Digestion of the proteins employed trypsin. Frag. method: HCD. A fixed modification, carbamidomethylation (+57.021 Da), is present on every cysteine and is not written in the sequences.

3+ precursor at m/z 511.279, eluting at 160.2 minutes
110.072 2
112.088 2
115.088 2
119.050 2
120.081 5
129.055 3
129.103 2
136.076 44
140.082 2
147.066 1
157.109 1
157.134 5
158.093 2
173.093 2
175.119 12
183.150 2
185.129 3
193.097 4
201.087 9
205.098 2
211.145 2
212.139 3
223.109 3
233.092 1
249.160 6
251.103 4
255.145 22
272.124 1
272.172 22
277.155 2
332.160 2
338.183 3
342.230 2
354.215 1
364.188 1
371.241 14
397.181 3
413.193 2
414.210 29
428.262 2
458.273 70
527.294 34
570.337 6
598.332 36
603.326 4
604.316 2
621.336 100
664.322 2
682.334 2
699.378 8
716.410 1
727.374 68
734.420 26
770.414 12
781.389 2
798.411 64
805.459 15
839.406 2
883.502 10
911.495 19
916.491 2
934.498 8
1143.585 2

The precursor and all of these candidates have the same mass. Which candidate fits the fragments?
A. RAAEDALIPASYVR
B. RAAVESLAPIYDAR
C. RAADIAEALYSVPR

Option C: RAADIAEALYSVPR.

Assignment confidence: confident
Peak labels:
112.088 → imm. R-NH3
136.076 → imm. Y
157.109 → y1-H2O
157.134 → int. IA-CO
158.093 → y1-NH3
173.093 → int. AE-CO
175.119 → y1
185.129 → int. IA
201.087 → int. AE
223.109 → int. YS-CO
233.092 → int. YS-H2O
249.160 → int. LY-CO
251.103 → int. YS
255.145 → y2-NH3
272.124 → int. AEA
272.172 → y2
277.155 → int. LY
354.215 → y3-NH3
364.188 → b7++
371.241 → y3
397.181 → b4-NH3
414.210 → b4
458.273 → y4
527.294 → b5
570.337 → a6
598.332 → b6
603.326 → y5-H2O
621.336 → y5
699.378 → a7
716.410 → y6-H2O
727.374 → b7
734.420 → y6
770.414 → a8
781.389 → b8-NH3
798.411 → b8
805.459 → y7
883.502 → a9
911.495 → b9
916.491 → y8-H2O
934.498 → y8
1143.585 → b11-H2O